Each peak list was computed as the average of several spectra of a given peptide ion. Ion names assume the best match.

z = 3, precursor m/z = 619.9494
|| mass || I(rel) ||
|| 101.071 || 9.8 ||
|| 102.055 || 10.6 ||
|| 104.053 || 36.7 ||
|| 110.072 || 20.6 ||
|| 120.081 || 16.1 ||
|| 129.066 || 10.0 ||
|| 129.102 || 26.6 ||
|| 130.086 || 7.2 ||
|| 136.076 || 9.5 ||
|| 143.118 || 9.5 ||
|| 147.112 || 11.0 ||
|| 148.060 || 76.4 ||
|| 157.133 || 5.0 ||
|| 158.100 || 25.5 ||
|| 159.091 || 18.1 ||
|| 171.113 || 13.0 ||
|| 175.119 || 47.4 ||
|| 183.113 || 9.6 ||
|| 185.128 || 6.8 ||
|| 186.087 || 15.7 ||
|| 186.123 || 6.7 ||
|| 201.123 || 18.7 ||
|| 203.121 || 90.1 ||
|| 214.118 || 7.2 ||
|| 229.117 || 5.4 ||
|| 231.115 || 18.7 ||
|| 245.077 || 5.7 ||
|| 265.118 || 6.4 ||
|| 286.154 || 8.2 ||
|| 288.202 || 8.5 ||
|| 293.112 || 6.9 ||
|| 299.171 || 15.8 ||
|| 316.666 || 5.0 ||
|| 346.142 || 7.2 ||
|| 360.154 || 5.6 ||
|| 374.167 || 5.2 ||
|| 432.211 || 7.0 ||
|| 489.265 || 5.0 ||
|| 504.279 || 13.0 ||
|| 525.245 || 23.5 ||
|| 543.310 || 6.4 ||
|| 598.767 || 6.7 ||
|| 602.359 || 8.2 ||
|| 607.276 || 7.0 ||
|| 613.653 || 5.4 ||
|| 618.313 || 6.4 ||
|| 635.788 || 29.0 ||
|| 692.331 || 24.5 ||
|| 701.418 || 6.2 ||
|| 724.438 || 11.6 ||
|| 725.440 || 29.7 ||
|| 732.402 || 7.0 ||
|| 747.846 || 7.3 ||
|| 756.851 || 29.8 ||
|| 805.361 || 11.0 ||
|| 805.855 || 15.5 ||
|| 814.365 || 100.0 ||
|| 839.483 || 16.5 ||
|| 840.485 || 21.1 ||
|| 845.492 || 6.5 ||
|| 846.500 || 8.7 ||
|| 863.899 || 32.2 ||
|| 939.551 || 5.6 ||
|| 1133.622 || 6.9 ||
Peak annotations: y1 at 175.119; y4^2 at 316.666; y8^2 at 607.276; y9^2 at 635.788; y10^2 at 692.331; y11^2 at 756.851; y12^2 at 814.365; y13^2 at 863.899; b2 at 231.115; b3 at 346.142; y8-NH3^2 at 598.767; y11-H2O^2 at 747.846; y12-H2O^2 at 805.361; y12-NH3^2 at 805.855; a2 at 203.121; internal LG-CO at 143.118; internal LG at 171.113; internal DE at 245.077; immonium E at 102.055; immonium M at 104.053; immonium H at 110.072; immonium W at 159.091
Leading candidate: MVDELGHWEEWRDR (confidence 0.99)
Elemental formula: C81H116N24O25S | Monoisotopic mass: 1856.8264 Da | Matched intensity: 51% | From protein: Uncharacterized electron transport protein YkgF (ykgF, P77536) | Organism: Escherichia coli | Residues the ladder does not order: H7-E10, W11-D13

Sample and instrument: Sample organism: Escherichia coli. Fragmented by HCD.